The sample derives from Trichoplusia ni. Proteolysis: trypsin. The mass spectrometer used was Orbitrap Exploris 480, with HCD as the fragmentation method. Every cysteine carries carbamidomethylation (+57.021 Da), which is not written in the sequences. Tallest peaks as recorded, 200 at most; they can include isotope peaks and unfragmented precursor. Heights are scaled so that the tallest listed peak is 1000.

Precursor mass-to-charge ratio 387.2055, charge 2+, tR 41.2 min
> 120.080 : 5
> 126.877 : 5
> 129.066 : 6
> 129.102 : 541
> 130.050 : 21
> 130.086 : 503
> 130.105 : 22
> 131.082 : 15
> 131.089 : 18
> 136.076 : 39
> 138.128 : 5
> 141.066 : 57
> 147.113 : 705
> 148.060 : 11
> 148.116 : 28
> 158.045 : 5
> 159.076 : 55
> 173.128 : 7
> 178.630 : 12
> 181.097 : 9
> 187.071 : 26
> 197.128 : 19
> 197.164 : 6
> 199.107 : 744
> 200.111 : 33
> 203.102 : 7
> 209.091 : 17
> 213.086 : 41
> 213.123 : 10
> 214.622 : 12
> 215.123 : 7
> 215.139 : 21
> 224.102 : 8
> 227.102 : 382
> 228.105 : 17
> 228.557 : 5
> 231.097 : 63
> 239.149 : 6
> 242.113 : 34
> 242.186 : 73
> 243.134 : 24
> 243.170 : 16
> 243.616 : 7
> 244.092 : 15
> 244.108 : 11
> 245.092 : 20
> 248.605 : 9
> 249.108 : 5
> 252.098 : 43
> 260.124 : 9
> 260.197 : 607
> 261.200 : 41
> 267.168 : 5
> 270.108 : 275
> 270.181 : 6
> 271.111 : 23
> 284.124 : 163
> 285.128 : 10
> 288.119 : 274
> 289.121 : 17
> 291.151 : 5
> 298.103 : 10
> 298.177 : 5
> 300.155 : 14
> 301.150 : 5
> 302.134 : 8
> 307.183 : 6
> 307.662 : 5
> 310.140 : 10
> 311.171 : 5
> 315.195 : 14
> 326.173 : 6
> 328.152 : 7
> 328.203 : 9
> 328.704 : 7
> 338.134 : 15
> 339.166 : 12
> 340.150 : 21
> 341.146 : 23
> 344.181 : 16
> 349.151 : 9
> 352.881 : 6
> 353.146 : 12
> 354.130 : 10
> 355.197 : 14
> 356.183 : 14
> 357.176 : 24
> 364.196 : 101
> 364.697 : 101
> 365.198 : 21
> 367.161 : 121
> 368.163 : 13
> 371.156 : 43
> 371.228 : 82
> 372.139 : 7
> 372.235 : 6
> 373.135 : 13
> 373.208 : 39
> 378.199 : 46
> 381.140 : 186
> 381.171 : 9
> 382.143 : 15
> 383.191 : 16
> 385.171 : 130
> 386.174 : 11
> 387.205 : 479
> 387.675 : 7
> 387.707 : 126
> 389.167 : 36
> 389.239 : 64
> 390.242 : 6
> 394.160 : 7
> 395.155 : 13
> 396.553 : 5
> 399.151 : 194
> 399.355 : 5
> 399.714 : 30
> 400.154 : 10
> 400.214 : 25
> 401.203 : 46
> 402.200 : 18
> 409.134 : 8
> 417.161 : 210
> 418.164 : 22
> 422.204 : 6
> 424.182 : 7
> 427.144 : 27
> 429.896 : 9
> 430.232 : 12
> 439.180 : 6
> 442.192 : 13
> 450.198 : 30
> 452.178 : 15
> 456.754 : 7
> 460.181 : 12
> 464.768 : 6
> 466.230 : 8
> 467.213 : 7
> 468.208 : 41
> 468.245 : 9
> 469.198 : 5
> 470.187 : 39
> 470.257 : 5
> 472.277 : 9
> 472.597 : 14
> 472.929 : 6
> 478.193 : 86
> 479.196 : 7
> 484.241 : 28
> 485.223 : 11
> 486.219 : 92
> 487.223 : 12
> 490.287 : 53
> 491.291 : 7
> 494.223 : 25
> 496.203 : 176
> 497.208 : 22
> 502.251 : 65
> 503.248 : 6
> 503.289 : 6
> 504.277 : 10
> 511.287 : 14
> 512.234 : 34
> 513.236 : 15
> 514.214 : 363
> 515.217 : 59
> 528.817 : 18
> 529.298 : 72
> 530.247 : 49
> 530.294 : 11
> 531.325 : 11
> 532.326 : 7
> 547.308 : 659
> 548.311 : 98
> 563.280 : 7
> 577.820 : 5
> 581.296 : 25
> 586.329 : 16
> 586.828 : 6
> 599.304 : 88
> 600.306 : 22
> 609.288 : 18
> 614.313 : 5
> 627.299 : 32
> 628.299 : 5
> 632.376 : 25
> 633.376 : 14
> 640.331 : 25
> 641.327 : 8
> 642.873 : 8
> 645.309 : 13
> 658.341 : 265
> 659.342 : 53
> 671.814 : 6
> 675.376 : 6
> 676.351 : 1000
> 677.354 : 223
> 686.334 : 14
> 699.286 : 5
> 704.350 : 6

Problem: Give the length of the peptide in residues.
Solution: It has 7 residues.

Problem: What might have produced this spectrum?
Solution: PEGTEIK
Match probability: 99%
Alternatives: none

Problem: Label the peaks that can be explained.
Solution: 129.102 y1-H2O | 130.086 y1-NH3 | 130.105 y1-H2O 13C | 131.082 int GT-CO | 131.089 y1-NH3 13C | 141.066 int GT-H2O | 147.113 y1 | 148.116 y1 13C | 159.076 int GT | 187.071 int EG | 199.107 a2 | 200.111 a2 13C | 203.102 int TE-CO | 209.091 b2-H2O | 213.086 int TE-H2O | 215.139 int EI-CO | 227.102 b2 | 228.105 b2 13C | 231.097 int TE | 242.186 y2-H2O | 243.134 int EI | 243.170 y2-NH3 | 260.197 y2 | 261.200 y2 13C | 270.108 int EGT-H2O | 271.111 int EGT-H2O 13C | 284.124 b3 | 285.128 b3 13C | 288.119 int EGT | 289.121 int EGT 13C | 326.173 int TEI-H2O | 344.181 int TEI | 357.176 a4 | 367.161 b4-H2O | 368.163 b4-H2O 13C | 371.228 y3-H2O | 372.235 y3-H2O 13C | 378.199 precursor-H2O^2+ | 385.171 b4 | 386.174 b4 13C | 387.205 precursor^2+ | 387.707 precursor^2+ 13C | 389.239 y3 | 390.242 y3 13C | 401.203 int GTEI | 417.161 int EGTE | 418.164 int EGTE 13C | 472.277 y4-H2O | 486.219 a5 | 487.223 a5 13C | 490.287 y4 | 491.291 y4 13C | 496.203 b5-H2O | 497.208 b5-H2O 13C | 514.214 b5 | 515.217 b5 13C | 529.298 y5-H2O | 547.308 y5 | 548.311 y5 13C | 599.304 a6 | 600.306 a6 13C | 609.288 b6-H2O | 627.299 b6 | 628.299 b6 13C | 658.341 y6-H2O | 659.342 y6-H2O 13C | 676.351 y6 | 677.354 y6 13C

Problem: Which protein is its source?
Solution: Coatomer subunit beta' (LOC113504086, A0A7E5WNS7), residues 332 to 338.